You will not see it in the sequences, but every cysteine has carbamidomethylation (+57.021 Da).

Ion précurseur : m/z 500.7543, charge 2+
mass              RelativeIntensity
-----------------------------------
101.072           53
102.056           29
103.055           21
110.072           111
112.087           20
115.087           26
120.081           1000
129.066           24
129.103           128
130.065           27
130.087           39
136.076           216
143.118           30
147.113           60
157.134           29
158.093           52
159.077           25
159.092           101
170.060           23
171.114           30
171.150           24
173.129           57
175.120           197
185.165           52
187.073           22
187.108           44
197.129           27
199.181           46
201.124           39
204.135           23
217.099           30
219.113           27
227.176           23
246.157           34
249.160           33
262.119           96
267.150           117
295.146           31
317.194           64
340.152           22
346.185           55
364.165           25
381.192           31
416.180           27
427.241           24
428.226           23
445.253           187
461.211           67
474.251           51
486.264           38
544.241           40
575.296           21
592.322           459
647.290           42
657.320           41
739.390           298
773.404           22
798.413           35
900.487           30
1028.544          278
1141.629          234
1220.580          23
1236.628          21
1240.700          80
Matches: {"GGFFFQAAR": "99%"}
Modified residues: none
Precursor error: +1.4 ppm
Explained intensity: 51%
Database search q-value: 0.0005
Protein match: Paraflagellar rod component (25N14.185, Q586J7)
Neutral mass: 999.494 Da
Interpreted peaks:
y1	175.120
y2	246.157
y3	317.194
y4	445.253
y5	592.322
y6	739.390
b3	262.119
y1-17	158.093
y4-18	427.241
y4-17	428.226
y5-17	575.296
int. FF-28	267.150
int. FF	295.146
Imm-Q	101.072
Imm-R-17	112.087
Imm-F	120.081

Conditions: Source species: Trypanosoma brucei. Sample conditions: material: cells; time: bloodstream form. Enzyme used for proteolysis: trypsin. Note that the instrument was Q Exactive. Charge deconvolution was applied to those fragments whose charge was readable.